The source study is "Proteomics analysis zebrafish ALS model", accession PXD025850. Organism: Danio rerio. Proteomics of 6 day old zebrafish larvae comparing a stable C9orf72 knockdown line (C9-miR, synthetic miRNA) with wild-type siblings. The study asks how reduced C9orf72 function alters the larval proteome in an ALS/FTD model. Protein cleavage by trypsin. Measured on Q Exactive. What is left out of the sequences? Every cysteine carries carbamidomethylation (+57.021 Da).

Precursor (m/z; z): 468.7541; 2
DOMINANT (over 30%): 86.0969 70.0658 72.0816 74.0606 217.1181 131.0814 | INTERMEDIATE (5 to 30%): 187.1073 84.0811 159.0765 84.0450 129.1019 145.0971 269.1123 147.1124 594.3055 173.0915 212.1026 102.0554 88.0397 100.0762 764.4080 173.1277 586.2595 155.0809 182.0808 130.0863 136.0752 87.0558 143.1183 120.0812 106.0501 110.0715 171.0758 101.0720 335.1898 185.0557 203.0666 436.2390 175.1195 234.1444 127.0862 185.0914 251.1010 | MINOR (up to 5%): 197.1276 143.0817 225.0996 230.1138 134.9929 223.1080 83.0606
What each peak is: 147.1124 is y1 +K, 234.1444 is y2 +S, 335.1898 is y3 +T, 436.2390 is y4 +T, 594.3055 is y6 +SA, 764.4080 is y8 +GL, 173.0915 is b2 +AT, 230.1138 is b3 +G, 129.1019 is y1-H2O, 130.0863 is y1-NH3, 217.1181 is y2-NH3, 155.0809 is b2-H2O, 212.1026 is b3-H2O, 145.0971 is a2, 74.0606 is imm T, 84.0811 is imm K-NH3, 86.0969 is imm L/I
Best hit: ATGLSATTSK [0.99]
Modifications: none | Share of listed intensity explained: 46% | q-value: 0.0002 | Protein: Activated leukocyte cell adhesion molecule b (alcamb, F1QE54) | Taxon: Danio rerio | Order not fixed by the main ion series: A1-T2, S5-A6